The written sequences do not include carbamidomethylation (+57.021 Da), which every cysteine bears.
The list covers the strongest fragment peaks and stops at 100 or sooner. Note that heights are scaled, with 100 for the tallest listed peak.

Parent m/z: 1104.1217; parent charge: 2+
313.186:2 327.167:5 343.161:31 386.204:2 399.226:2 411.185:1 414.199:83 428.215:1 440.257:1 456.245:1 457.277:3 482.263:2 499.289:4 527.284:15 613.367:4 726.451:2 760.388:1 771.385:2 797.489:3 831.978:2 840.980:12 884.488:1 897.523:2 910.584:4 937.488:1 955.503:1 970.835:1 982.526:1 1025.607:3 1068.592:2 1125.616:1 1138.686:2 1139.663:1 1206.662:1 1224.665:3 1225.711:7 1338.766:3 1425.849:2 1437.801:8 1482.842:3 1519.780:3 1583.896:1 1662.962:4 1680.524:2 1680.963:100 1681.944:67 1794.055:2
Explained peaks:
| m/z | ion |
|---|---|
| 1680.963 | y18 |
| 414.199 | b4 |
| 343.161 | b3 |
| 527.284 | b5 |
| 840.980 | y18(2+) |
| 1225.711 | y13 |
| 1662.962 | y18-H2O |
| 613.367 | y7 |
| 499.289 | a5 |
| 910.584 | y10 |
| 1025.607 | y11 |
| 457.277 | y5 |
| 1482.842 | y16 |
| 797.489 | y9 |
| 313.186 | int QAI |
| 1794.055 | y19 |
| 386.204 | a4 |
| 726.451 | y8 |
| 1425.849 | y15 |
| 1138.686 | y12 |
| 897.523 | y19(2+) |
| 831.978 | y18-H2O(2+) |
| 982.526 | b10 |
| 1583.896 | y17 |
| 456.245 | int PTGSI |
| 440.257 | y5-NH3 |
Proposed peptides: {"DVQAIPTGSISLDIALGVGGVPK": "99%"}
Mods: none
Calculated mass: 2206.2209 Da
Intensity explained: 73%
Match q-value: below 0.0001
Measured neutral mass: 2206.229 Da

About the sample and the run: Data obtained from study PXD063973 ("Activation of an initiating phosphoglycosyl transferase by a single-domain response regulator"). The sample analysed here came from Myxococcus xanthus DK 1622. Conditions of this sample: strain: DK1622 background; material: cells. Protein digestion was performed with trypsin. MS2 spectra: HCD, acquired on Orbitrap Exploris 480.